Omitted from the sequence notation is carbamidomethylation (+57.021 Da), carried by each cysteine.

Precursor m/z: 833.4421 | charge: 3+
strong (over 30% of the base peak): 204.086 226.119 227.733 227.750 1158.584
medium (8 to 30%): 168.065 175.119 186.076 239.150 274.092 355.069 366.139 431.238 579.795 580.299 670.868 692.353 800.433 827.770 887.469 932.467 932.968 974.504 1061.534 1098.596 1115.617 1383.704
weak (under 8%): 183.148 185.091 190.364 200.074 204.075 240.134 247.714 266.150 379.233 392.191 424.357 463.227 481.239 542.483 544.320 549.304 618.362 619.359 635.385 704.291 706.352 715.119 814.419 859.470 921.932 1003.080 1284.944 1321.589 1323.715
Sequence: QKPAPLPPAGSAPQPSSSQQIQQR
Confidence: 90%
Mods: none
Formula: C107H176N34O35
Residues the ladder does not order: Q1-L6, P7-A12, P13-Q14
Fragment annotation:
  175.119 y1
  185.091 int PS
  226.119 int PQ
  239.150 b2-H2O
  240.134 b2-NH3
  266.150 int PAP
  379.233 int PAPL
  431.238 y3
  481.239 int PPAGSA
  544.320 y4
  549.304 b12-H2O^2
  579.795 y10^2
  580.299 y10^2+i
  618.362 b6-NH3
  635.385 b6
  670.868 b14^2
  692.353 y12^2
  800.433 y6
  827.770 precursor-NH3^3
  887.469 y7
  932.467 y18^2
  932.968 y18^2+i
  974.504 y8
  1061.534 y9
  1098.596 b12-NH3
  1115.617 b12
  1158.584 y10
  1323.715 b14-NH3
  1383.704 y12

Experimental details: Protease for the digest: trypsin. For these spectra the fragmentation method was HCD.